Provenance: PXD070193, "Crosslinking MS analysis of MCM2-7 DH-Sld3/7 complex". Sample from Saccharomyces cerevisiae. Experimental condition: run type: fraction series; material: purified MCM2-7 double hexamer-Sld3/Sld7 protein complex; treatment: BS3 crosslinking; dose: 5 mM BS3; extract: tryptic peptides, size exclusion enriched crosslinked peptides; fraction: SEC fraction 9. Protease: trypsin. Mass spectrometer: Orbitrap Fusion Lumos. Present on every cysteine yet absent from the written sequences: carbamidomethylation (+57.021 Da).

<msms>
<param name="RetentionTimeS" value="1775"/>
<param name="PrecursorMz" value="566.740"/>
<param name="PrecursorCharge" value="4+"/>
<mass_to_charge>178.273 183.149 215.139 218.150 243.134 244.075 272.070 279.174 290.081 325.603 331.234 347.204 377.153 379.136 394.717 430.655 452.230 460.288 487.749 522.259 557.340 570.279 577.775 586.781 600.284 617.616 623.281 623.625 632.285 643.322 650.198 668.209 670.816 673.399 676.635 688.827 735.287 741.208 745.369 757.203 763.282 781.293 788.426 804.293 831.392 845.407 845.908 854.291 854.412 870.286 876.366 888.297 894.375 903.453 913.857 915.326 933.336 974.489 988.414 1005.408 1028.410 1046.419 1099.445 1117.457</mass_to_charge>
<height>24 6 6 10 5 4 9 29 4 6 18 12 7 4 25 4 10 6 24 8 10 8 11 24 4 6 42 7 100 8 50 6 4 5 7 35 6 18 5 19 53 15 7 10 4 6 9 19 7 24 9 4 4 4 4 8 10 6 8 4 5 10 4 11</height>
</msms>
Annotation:
- 218.15: y2 +AK
- 331.23: y3 +L
- 673.40: y6 +RAD
- 788.43: y7 +D
- 394.72: y7^2
- 903.45: y8 +D
- 452.23: y8^2
- 974.49: y9 +A
- 487.75: y9^2
- 632.29: y11^2 +EC
- 688.83: y12^2 +L
- 745.37: y13^2 +L
- 831.39: y15^2 +GD
- 290.08: b2 +EC
- 888.30: b7
- 623.28: y11-18^2
- 272.07: b2-18
- 757.20: b6-18
- 870.29: b7-18
- 215.14: int(LE-28)
- 243.13: int(LE)
Candidate: ECCH[+15.9949]GDLLECADDRADLAK (prob. 0.70)
Neutral mass: 2262.931 Da